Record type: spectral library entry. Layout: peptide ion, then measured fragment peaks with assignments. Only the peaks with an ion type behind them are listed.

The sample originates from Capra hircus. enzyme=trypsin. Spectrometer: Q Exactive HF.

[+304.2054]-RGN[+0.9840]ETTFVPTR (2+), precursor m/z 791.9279
112.087 | 19 immonium R-NH3;
158.092 | 16 y1-NH3+;
171.113 | 15 internal PT-CO;
175.119 | 100 y1+;
199.108 | 21 internal PT;
259.140 | 24 y2-NH3+;
355.211 | 6 y3-H2O+;
356.193 | 74 y3-NH3+;
373.219 | 52 y3+;
432.225 | 7 b5++;
461.312 | 15 b1+;
472.288 | 11 y4+;
473.749 | 33 b6-H2O++;
482.751 | 45 b6++;
547.281 | 22 b7-H2O++;
556.285 | 34 b7++;
605.824 | 12 b8++;
616.334 | 22 b3-NH3+;
619.359 | 14 y5+;
633.356 | 39 b3+;
782.929 | 29 parent-H2O++;
783.412 | 95 parent-NH3++;
821.447 | 22 y7+;
932.474 | 12 y8-H2O+;
936.498 | 9 a6+;
946.482 | 23 b6-H2O+;
947.459 | 10 b6-NH3+;
950.499 | 48 y8+;
964.495 | 26 b6+;
1065.541 | 11 y9+;
1093.549 | 11 b7-H2O+;
1094.539 | 13 b7-NH3+;
1111.563 | 46 b7+;
1122.543 | 47 y10+;
1182.634 | 83 a8+;
1193.615 | 9 b8-NH3+;
1210.632 | 26 b8+
Probability: 0.99

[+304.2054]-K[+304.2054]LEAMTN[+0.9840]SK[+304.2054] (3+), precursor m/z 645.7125
102.055 | 4 immonium E;
104.053 | 11 immonium M;
305.209 | 46 cleaved tag;
314.171 | 6 internal LEA;
369.257 | 93 b1++;
451.314 | 31 y1+;
490.320 | 100 b3++;
517.328 | 7 b4-NH3++;
525.838 | 60 b4++;
538.346 | 92 y2+;
591.356 | 15 b5++;
632.878 | 7 b6-H2O++;
653.372 | 29 y3+;
699.393 | 12 b7++;
699.896 | 14 b7++ 13C;
709.504 | 4 a1+;
737.509 | 19 b1+;
754.419 | 18 y4+;
850.581 | 5 b2+;
885.461 | 8 y5+;
938.484 | 5 y6-H2O+;
979.634 | 9 b3+;
1050.678 | 8 b4+;
1085.534 | 5 y7+
Probability: 0.99

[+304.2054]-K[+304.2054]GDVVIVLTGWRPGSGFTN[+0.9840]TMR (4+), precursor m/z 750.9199
104.053 | 6 immonium M;
112.087 | 7 immonium R-NH3;
158.092 | 7 y1-NH3+;
159.092 | 11 immonium W;
175.119 | 33 y1+;
185.165 | 6 internal VI-CO;
213.160 | 6 internal VI;
305.210 | 14 cleaved tag;
369.256 | 14 b1++;
397.765 | 5 b2++;
407.208 | 78 y3+;
455.281 | 100 b3++;
504.817 | 29 b4++;
522.236 | 13 y4+;
554.352 | 45 b5++;
604.277 | 4 y11-NH3++;
610.890 | 22 b6++;
660.425 | 10 b7++;
784.868 | 12 y14++;
841.412 | 8 y15++;
890.950 | 10 y16++;
891.448 | 12 y16++ 13C;
947.494 | 19 y17++;
1068.471 | 18 y10+;
1132.581 | 7 y21++;
1450.645 | 4 y13-NH3+
Probability: 0.99